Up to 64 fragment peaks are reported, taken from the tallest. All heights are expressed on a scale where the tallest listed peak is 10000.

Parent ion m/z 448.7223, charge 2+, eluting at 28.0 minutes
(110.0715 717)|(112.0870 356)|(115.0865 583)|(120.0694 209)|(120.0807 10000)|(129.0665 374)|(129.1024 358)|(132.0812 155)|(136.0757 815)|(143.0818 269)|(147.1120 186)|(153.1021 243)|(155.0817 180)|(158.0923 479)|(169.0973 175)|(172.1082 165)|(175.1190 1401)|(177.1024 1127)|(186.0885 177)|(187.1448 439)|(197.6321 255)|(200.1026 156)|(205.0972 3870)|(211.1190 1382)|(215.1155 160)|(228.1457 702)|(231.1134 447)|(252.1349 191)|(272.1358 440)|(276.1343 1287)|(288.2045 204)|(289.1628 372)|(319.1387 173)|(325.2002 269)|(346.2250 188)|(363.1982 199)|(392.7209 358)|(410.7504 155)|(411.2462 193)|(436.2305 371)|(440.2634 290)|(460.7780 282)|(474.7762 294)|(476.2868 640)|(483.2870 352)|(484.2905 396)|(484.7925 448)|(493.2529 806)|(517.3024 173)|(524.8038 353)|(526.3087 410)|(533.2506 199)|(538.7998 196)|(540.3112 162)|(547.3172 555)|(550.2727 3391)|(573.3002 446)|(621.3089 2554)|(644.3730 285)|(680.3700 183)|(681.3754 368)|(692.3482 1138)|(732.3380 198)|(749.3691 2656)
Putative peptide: FGAAGGFGGR [high]
Mods: none
Precursor mass error: -0.0 ppm
Share of listed intensity explained: 70%
Protein: Keratin, type II cytoskeletal 2 epidermal (KRT2, P35908)
Taxon: Homo sapiens
Precursor neutral mass: 895.430 Da
Ions assigned:
120.0807	F immonium
205.0972	b2
550.2727	y6
749.3691	y9
621.3089	y7
175.1190	y1
276.1343	b3
692.3482	y8
177.1024	a2
493.2529	y5
115.0865	AA-CO internal
158.0923	y1-NH3
272.1358	y3-NH3
129.0665	GA internal
289.1628	y3
436.2305	y4
112.0870	R-NH3 immonium
143.0818	AA internal
533.2506	y6-NH3
732.3380	y9-NH3
186.0885	AGG internal
319.1387	GGFG internal
215.1155	y2-NH3
200.1026	GAA internal

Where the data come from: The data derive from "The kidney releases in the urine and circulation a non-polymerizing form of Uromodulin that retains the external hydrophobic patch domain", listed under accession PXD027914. Biological source: Homo sapiens. Proteolysis was carried out with trypsin. Spectra were acquired by HCD fragmentation.